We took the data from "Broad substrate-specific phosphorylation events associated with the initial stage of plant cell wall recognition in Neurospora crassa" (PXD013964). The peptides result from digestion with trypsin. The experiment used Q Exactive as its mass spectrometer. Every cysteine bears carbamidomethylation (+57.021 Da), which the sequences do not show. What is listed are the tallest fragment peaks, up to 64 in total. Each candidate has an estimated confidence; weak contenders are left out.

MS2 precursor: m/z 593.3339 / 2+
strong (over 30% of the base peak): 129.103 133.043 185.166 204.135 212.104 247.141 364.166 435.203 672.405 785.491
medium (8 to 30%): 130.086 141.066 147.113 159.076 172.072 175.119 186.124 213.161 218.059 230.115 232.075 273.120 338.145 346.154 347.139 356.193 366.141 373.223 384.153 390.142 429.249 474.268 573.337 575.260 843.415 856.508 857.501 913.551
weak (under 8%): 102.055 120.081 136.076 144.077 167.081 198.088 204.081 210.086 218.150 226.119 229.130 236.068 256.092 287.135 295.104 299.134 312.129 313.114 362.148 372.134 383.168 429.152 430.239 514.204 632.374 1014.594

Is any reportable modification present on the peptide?
The answer is no.

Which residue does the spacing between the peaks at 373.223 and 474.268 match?
It works out to 101.045, which fits threonine (T) (residue mass 101.048).

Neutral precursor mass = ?
With 1.00728 as the proton mass, (m/z − 1.00728) × 2 = 1184.653 Da.

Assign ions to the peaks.
175.119 (y1) | 373.223 (y3) | 474.268 (y4) | 573.337 (y5) | 672.405 (y6) | 785.491 (y7) | 913.551 (y9) | 1014.594 (y10) | 172.072 (b2) | 273.120 (b3) | 356.193 (y3-NH3) | 256.092 (b3-NH3) | 312.129 (b4-H2O) | 313.114 (b4-NH3) | 383.168 (b5-H2O) | 384.153 (b5-NH3) | 144.077 (a2) | 212.104 (internal TGA-H2O) | 230.115 (internal TGA) | 287.135 (internal GTGA)

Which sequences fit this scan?
NGTGAIVVTPTR, 0.99

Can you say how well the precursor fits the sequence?
+1.6 ppm, based on a calculated m/z of 593.3329.

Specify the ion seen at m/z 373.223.
The identity of the m/z 373.223 peak is y3: the last 3 residues (PTR), charge 1+.

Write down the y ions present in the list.
y1, y3, y4, y5, y6, y7, y9 and y10.